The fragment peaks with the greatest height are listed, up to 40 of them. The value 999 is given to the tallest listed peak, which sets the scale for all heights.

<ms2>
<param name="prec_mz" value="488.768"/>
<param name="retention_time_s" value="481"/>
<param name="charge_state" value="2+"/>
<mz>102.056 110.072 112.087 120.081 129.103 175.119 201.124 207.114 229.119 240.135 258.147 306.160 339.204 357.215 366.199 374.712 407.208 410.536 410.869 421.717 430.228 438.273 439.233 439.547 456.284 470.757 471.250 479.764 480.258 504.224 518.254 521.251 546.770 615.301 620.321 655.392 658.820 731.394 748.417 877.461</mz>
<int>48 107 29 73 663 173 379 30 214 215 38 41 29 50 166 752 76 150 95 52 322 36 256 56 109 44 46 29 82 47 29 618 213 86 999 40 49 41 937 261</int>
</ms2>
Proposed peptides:
1) VEKVNTMR (0.99)
Mods: none
Calculated monoisotopic mass: 975.5172 Da
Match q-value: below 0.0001
Measured neutral mass: 975.521 Da
Residues whose order the peaks leave open: none
Identified fragments: 102.06 imm E, 112.09 imm R-17, 175.12 y1, 201.12 a2, 229.12 b2, 240.14 internal EK-18, 258.15 internal EK, 306.16 y2, 339.20 b3-18, 357.22 b3, 366.20 y6-17^2, 374.71 y6^2, 407.21 y3, 430.23 y7-18^2, 438.27 b4-18, 439.23 y7^2, 456.28 b4, 479.76 parent-18^2, 480.26 parent-17^2, 504.22 y4-17, 521.25 y4, 620.32 y5, 731.39 y6-17, 748.42 y6, 877.46 y7

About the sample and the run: This one is from Desulfofundulus sp. TPOSR. Conditions of this sample: strain: TPOSR (DSM 110707); genome: GCF_011393055.1; material: cells; treatment: lactate (20 mM) as electron donor; time: mid-exponential phase. The peptides result from digestion with trypsin. Recorded with HCD fragmentation (instrument: Orbitrap Exploris 480).